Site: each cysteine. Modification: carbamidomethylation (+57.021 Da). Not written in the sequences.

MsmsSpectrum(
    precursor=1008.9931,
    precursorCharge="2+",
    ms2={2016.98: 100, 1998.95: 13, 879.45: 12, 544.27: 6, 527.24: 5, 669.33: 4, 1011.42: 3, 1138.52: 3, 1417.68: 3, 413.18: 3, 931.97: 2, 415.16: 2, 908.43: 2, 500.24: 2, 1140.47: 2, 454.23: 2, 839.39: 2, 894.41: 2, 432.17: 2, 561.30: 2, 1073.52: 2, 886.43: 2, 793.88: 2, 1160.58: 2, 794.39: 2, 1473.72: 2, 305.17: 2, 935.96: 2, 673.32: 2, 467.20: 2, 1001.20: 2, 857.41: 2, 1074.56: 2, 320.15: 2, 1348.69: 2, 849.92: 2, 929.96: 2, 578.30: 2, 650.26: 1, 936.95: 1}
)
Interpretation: SASGQLGAANSGHPLQSSGYK (90%)
Modifications: none
Chemical formula: C84H133N27O31
Bonds covered: 8 of 20
Species: Mus musculus
Measured neutral mass: 2015.972 Da
Residues the ladder does not order: S1-A2, G4-L6, G7-A8, A9-N10, S11-H13, P14-L15, Q16-S17, S18-K21
What each peak is:
454.23  y4
669.33  y6
879.45  y8
1160.58  y11
673.32  y13^2+
1473.72  y15
886.43  y18^2+
929.96  y19^2+
544.27  b6
857.41  b10
1138.52  b13
1348.69  b15
413.18  b5-18
527.24  b6-17
839.39  b10-18
2016.98  precursor

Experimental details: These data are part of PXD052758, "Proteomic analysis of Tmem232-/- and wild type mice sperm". Taxonomy: Mus musculus. Sample conditions: material: sperm from caudal epididymis; time: 8 weeks old; multiplexed genotypes: Tmem232 knockout and wild type. Digestion protease: trypsin. The mass spectrometer used for acquisition was timsTOF Pro. Peaks come from MaxQuant's processed lists, in which most multiply charged fragments are given as 1+.